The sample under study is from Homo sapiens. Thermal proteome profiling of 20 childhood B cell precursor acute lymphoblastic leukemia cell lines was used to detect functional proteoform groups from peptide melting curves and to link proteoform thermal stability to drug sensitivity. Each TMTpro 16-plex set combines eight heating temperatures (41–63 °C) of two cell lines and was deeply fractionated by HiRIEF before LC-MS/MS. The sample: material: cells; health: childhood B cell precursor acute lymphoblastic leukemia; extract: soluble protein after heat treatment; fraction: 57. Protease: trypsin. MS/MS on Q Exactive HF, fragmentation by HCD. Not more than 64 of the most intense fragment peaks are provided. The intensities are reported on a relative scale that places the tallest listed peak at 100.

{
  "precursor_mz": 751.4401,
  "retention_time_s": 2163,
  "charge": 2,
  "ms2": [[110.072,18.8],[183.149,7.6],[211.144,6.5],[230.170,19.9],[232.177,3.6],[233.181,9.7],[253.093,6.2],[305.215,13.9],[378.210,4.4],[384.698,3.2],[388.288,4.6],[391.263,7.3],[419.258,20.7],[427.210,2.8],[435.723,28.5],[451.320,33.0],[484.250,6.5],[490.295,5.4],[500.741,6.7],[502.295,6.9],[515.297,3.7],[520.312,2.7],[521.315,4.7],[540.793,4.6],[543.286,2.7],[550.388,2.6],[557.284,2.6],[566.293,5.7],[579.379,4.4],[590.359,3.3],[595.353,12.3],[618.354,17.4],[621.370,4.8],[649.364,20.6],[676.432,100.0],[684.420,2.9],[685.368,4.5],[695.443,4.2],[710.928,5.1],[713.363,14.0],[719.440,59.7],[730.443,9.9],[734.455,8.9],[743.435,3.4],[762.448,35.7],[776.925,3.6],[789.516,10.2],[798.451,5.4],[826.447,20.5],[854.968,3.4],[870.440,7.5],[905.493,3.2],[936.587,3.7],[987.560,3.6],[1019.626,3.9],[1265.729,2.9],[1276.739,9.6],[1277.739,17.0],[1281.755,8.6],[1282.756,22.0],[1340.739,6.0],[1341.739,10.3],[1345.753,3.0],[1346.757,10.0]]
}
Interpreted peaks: 305.215 whole tag, 391.263 a1+, 419.258 b1+, 451.320 y1+, 502.295 b2-CH4SO+, 566.293 b2+, 579.379 y2+, 649.364 b3-CH4SO+, 676.432 y3+, 685.368 a3+, 713.363 b3+, 719.440 parent-CH4SO++, 762.448 b4-CH4SO+, 789.516 y4+, 798.451 a4+, 826.447 b4+, 905.493 b5-H2O+, 936.587 y5+, 987.560 b6-CH4SO+, 1019.626 y6-CH4SO+
Shortlist: {"[TMTpro]-NM[Oxidation]FLPQK[TMTpro]": "99%"}
Modified residues: a TMTpro tag on the N-terminus, oxidation on M2 and a TMTpro tag on K7
Calculated mass: 1500.8620 Da
Share of listed intensity explained: 53%
Precursor neutral mass: 1500.866 Da
Order not shown by the fragments: none